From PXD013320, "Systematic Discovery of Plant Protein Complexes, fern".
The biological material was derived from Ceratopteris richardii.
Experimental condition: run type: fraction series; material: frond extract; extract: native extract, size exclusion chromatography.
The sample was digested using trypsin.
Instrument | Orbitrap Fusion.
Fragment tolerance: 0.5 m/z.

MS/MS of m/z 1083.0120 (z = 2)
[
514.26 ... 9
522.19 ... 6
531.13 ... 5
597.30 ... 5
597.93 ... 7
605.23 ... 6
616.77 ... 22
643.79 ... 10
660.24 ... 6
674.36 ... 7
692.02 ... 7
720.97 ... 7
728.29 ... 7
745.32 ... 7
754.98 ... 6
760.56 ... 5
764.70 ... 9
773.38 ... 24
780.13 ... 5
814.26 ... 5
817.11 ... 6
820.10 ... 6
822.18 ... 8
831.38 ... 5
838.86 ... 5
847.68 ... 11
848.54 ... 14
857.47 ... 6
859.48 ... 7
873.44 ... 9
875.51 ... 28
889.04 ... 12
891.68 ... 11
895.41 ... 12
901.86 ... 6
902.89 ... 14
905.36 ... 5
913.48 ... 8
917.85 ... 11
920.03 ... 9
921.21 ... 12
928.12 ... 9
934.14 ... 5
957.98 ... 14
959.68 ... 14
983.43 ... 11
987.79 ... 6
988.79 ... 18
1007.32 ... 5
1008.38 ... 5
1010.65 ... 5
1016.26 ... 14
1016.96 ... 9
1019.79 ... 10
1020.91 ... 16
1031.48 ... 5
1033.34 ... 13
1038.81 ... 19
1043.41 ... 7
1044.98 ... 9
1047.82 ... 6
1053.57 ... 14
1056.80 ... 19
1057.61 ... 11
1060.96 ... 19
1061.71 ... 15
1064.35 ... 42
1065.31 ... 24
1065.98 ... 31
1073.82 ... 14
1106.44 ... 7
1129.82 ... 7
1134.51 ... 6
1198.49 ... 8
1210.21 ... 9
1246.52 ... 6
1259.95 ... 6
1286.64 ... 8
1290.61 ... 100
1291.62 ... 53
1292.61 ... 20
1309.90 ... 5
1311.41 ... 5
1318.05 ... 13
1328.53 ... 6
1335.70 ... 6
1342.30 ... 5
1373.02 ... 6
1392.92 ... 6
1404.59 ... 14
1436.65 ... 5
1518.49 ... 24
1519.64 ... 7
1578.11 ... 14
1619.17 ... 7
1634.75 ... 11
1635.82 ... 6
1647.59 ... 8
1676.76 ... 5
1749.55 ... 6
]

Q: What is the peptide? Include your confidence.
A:
* FLQEEDLPEGSFLENNQR - 99%

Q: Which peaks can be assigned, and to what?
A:
1290.61: y11
1291.62: y11 13C
1064.35: y9
875.51: b7
1065.31: y9 13C
1518.49: y13
773.38: y6
1073.82: parent-H2O++
889.04: y15++
1634.75: b14
514.26: y4-NH3
1647.59: y14
745.32: b6-NH3
1519.64: y13 13C
1635.82: b14 13C
857.47: b7-H2O
660.24: y5
597.30: y10++
531.13: y4
1007.32: y8

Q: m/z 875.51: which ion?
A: Peak m/z 875.51 -> b7: the first 7 residues (FLQEEDL), charge 1+.

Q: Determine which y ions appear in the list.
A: y4, y5, y6, y8, y9, y10, y11, y13, y14 and y15.

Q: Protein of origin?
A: Uncharacterized protein (KP509_23G078900, A0A8T2S4K8), residues 396 to 413.

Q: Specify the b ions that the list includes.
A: b7 and b14.